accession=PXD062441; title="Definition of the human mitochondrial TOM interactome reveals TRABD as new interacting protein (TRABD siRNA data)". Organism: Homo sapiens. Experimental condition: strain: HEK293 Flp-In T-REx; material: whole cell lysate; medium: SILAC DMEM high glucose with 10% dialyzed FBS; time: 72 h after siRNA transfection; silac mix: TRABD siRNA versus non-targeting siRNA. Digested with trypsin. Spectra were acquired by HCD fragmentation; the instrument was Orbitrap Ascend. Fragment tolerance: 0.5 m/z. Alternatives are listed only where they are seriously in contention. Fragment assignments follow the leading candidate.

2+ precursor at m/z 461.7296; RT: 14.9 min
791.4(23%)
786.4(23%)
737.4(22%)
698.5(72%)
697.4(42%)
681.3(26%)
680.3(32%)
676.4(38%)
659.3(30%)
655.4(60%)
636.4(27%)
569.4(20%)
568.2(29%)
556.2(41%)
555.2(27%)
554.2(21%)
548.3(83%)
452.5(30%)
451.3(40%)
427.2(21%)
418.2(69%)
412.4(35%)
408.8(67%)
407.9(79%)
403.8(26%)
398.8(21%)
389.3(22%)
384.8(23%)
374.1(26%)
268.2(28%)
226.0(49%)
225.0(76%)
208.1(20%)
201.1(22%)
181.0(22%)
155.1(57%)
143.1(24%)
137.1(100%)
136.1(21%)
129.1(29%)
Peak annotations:
  155.1 y1
  451.3 y4
  548.3 y5
  676.4 y6
  791.4 y7
  137.1 y1-H2O
  208.1 y2-H2O
Proposed sequence: MDQPPQAK(+8.01) [0.99]
Calculated mass: 921.4470 Da; Bond coverage: 5 of 7; Protein match: Heat shock 70 kDa protein 4 (HSPA4, P34932); Position in protein: 561-568